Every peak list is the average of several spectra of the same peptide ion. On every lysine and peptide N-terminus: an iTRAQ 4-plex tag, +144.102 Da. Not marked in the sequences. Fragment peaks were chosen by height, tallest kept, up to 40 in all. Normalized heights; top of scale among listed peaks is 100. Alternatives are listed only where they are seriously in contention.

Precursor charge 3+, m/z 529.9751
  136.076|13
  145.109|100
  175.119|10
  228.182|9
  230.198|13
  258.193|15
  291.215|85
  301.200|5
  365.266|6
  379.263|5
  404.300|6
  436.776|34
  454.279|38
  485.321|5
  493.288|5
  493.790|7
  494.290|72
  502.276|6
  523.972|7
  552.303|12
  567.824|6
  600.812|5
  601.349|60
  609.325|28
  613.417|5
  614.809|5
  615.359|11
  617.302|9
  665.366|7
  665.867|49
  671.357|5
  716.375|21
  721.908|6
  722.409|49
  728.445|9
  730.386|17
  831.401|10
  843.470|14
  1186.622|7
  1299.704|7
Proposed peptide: ILNKDDFYK (very high, 99%)
Modifications: only the fixed ones | Molecular formula: C66[13C]9H118N15[15N]3O19 | Monoisotopic mass: 1586.9034 Da | Order not fixed by the main ion series: none
Fragment matches: 291.215 (y1 +K), 454.279 (y2 +Y), 601.349 (y3 +F), 716.375 (y4 +D), 831.401 (y5 +D), 552.303 (y6++ +K), 609.325 (y7++ +N), 665.867 (y8++ +L), 258.193 (b1 +I), 485.321 (b3 +LN), 379.263 (b4++ +K), 436.776 (b5++ +D), 494.290 (b6++ +D), 567.824 (b7++ +F), 600.812 (y7-NH3++), 230.198 (a1), 523.972 (parent-H2O+++), 502.276 (int. NKD), 615.359 (int. LNKD), 617.302 (int. NKDD), 136.076 (immonium Y), 145.109 (whole tag)

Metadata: The sample was obtained from Plasmodium falciparum. Spectra were acquired by HCD fragmentation.